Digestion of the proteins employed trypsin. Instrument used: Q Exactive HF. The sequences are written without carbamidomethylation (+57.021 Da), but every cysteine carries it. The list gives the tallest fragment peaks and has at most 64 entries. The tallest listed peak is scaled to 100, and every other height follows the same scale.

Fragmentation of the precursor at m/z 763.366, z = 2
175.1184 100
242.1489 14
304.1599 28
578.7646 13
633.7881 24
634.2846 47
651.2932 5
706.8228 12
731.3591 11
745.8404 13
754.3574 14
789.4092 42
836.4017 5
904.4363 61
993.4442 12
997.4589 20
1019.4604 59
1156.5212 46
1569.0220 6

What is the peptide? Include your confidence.
#1 LQQHN[+0.9840]DVTGEVER	high

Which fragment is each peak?
m/z 175.1184: y1+
m/z 904.4363: y8+
m/z 1019.4604: y9+
m/z 634.2846: y11-NH3++
m/z 1156.5212: y10+
m/z 789.4092: y7+
m/z 304.1599: y2+
m/z 633.7881: y11-H2O++
m/z 754.3574: precursor-H2O++
m/z 242.1489: b2+
m/z 578.7646: y10++
m/z 706.8228: y12++